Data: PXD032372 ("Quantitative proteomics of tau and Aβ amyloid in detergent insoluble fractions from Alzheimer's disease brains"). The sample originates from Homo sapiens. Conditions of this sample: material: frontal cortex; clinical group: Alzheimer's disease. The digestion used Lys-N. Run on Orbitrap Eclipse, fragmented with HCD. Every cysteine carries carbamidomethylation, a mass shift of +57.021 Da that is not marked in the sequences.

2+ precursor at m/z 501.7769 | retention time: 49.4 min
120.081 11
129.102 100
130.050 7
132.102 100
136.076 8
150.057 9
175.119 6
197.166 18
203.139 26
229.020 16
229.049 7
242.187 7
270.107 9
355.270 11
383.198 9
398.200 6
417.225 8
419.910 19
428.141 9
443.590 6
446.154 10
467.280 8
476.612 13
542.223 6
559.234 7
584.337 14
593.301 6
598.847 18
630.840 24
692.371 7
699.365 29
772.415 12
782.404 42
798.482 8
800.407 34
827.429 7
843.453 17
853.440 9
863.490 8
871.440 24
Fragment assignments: 132.102 -> y1 +L, 203.139 -> y2 +A, 242.187 -> b2 +KI, 355.270 -> b3 +L, 584.337 -> b5 +ND, 699.365 -> b6 +D, 800.407 -> b7 +T, 871.440 -> b8 +A, 782.404 -> b7-H2O, 853.440 -> b8-H2O, 772.415 -> a7, 843.453 -> a8, 446.154 -> internal-NDDT
Possible peptides:
1) KILNDDTAL [99%]
Mods: none; Elemental formula: C43H75N11O16; Calculated mass: 1001.5393 Da; Mass error: -0.1 ppm; Matched intensity: 48%; Bonds covered: 6 of 8; Measured neutral mass: 1001.539 Da; Order not shown by the fragments: K1-I2, N4-D5